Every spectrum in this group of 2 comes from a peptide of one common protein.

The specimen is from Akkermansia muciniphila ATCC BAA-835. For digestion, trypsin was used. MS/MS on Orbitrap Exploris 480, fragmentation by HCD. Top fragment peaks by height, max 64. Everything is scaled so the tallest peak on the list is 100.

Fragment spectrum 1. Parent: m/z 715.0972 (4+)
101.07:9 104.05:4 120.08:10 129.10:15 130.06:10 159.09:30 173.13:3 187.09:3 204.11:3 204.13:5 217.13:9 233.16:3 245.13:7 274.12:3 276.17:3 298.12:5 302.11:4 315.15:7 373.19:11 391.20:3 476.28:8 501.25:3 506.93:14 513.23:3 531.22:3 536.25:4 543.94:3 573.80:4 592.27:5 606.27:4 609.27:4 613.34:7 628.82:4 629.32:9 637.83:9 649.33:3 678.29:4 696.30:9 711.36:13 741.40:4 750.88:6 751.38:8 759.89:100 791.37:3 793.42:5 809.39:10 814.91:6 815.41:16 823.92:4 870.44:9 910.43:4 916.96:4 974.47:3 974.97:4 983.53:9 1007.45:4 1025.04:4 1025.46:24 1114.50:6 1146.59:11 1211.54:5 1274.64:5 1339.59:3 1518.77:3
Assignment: FKDSMSITDWQPFQYLEQHGSKGK (99%)
Fragment assignments: {"Imm-Q": 101.07, "Imm-M": 104.05, "Imm-F": 120.08, "y1-H2O": 129.10, "Imm-W": 159.09, "y2": 204.13, "PF-CO internal": 217.13, "PF internal": 245.13, "DW-CO internal": 274.12, "b2": 276.17, "DW internal": 302.11, "WQ internal": 315.15, "b3-H2O": 373.19, "b3": 391.20, "y5": 476.28, "y13+++": 506.93, "b9++": 513.23, "TDWQ internal": 531.22, "PFQY internal": 536.25, "y10++": 573.80, "b10++": 606.27, "b5": 609.27, "y6": 613.34, "y11-H2O++": 628.82, "y11-NH3++": 629.32, "y11++": 637.83, "PFQYL internal": 649.33, "b6-H2O": 678.29, "b6": 696.30, "y12++": 711.36, "y7": 741.40, "y13-H2O++": 750.88, "y13-NH3++": 751.38, "y13++": 759.89, "b7-H2O": 791.37, "b7": 809.39, "y14-H2O++": 814.91, "y14-NH3++": 815.41, "y14++": 823.92, "y8": 870.44, "b8": 910.43, "y15++": 916.96, "y16++": 974.47, "y16++ isotope": 974.97, "y9": 983.53, "b9-H2O": 1007.45, "b9": 1025.46, "b18-NH3++": 1114.50, "y10": 1146.59, "b10": 1211.54, "y11": 1274.64, "b11": 1339.59, "y13": 1518.77}

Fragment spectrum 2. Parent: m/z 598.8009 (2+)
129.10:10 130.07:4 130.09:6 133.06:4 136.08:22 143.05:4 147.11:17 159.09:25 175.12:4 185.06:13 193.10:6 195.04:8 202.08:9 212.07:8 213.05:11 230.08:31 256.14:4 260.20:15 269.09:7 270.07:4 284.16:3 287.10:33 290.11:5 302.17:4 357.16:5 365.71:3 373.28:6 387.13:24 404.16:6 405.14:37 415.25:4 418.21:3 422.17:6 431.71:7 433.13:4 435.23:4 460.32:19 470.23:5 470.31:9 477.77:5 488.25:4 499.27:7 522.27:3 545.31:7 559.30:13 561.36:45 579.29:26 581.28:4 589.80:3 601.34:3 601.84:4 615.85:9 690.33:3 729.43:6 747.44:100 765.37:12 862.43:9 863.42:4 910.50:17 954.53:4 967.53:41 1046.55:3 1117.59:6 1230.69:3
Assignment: DNGYWTSLLK (99%)
Fragment assignments: {"y1-H2O": 129.10, "y1-NH3": 130.09, "Imm-Y": 136.08, "y1": 147.11, "Imm-W": 159.09, "a2": 202.08, "b2-H2O": 212.07, "b2-NH3": 213.05, "b2": 230.08, "y2": 260.20, "b3-H2O": 269.09, "b3-NH3": 270.07, "TSL-H2O internal": 284.16, "b3": 287.10, "TSL internal": 302.17, "y6-NH3++": 365.71, "y3": 373.28, "TSLL internal": 415.25, "b4-NH3": 433.13, "y4": 460.32, "WTSL internal": 488.25, "y5": 561.36, "precursor-H2O++": 589.80, "y6-H2O": 729.43, "y6": 747.44, "y7": 910.50, "y8": 967.53}
Probably co-isolated: SKDGRPVTLYILADPWGSPYR (4+), giving y1 175.12, y3 435.23, y4 522.27, y5 579.29, y6 765.37

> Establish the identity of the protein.
Peptidase M16 domain protein (Amuc_0576, B2UPD6).

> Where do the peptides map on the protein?
DNGYWTSLLK (853-862), FKDSMSITDWQPFQYLEQHGSKGK (1079-1102).

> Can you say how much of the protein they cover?
2% coverage, from 34 of 1442 residues.